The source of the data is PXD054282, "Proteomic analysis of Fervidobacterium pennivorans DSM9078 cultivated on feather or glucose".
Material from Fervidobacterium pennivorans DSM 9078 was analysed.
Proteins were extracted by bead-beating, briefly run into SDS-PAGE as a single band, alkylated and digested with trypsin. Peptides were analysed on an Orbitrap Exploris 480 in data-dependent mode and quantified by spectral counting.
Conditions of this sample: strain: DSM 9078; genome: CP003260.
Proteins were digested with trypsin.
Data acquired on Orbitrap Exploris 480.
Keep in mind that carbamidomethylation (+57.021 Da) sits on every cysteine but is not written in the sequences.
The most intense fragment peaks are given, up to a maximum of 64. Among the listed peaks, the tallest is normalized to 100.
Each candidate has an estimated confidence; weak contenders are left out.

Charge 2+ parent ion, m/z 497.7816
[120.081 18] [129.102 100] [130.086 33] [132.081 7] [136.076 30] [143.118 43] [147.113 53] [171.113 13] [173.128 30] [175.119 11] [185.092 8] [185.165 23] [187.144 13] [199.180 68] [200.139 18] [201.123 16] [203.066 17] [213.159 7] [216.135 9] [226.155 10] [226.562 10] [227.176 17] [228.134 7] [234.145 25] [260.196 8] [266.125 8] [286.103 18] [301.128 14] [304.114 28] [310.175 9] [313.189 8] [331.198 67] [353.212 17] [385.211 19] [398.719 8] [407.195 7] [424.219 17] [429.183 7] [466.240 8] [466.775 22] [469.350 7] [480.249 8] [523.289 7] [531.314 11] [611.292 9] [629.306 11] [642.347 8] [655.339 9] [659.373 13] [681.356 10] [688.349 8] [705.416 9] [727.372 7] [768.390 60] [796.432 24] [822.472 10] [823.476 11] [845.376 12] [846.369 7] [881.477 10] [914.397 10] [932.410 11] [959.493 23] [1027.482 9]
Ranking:
#1 LLSSAVNYK (firm, 99%)
Modified residues: none; Calculated mass: 993.5495 Da; Share of listed intensity explained: 36%; Bond coverage: 7 of 8; From protein: Oxidoreductase (Ferpe_1732, H9UE42); Neutral mass: 993.549 Da; Termini: one end was not made by the enzyme; Order taken from the database: S4-A5
Assignments: y1 (147.113) | y2 (310.175) | y3 (424.219) | y4 (523.289) | y6 (681.356) | y7 (768.390) | y8 (881.477) | b2 (227.176) | y1-H2O (129.102) | y1-NH3 (130.086) | y3-NH3 (407.195) | a2 (199.180) | Imm-Y (136.076)